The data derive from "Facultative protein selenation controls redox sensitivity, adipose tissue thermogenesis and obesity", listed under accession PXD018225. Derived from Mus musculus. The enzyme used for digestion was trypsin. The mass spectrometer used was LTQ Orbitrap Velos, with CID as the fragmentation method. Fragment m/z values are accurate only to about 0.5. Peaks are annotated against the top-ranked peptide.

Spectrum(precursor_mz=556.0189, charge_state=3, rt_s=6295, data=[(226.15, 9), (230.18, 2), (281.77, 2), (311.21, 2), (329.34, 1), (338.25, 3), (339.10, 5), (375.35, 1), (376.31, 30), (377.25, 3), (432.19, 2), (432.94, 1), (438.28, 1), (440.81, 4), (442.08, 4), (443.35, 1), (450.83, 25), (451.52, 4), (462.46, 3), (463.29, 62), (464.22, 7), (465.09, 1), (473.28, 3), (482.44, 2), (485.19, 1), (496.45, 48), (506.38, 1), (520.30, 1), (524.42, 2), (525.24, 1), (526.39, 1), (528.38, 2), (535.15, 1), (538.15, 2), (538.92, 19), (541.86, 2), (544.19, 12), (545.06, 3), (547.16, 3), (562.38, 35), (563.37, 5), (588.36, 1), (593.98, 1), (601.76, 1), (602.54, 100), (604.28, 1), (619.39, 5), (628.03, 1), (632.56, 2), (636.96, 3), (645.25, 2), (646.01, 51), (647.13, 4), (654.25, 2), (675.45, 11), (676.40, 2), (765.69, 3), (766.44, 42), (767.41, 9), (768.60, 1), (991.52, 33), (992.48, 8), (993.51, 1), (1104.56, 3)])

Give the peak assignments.
376.31 -> y1 +K[TMT6plex]; 463.29 -> y2 +S; 562.38 -> y3 +V; 675.45 -> y4 +I; 338.25 -> y4(2+); 450.83 -> y6(2+) +PQ; 619.39 -> b3 +[TMT6plex]-ILY; 766.44 -> b4 +F; 991.52 -> b6 +PQ; 496.45 -> b6(2+); 1104.56 -> b7 +I; 602.54 -> b8(2+) +V; 646.01 -> b9(2+) +S; 636.96 -> b9-18(2+); 377.25 -> y1+i; 464.22 -> y2+i; 563.37 -> y3+i; 676.40 -> y4+i; 767.41 -> b4+i; 992.48 -> b6+i

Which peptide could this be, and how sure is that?
[TMT6plex]-ILYFPQIVSK[TMT6plex] - 99%

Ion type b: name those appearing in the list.
b3, b4, b6, b7, b8 and b9.

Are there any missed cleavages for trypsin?
Count: 0.

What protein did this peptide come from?
Isochorismatase domain-containing protein 2B (Isoc2b, Q9DCC7), residues 31 to 40.

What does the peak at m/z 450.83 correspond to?
m/z 450.83 is assigned as y6(2+), that is, the last 6 residues (PQIVSK), charge 2+.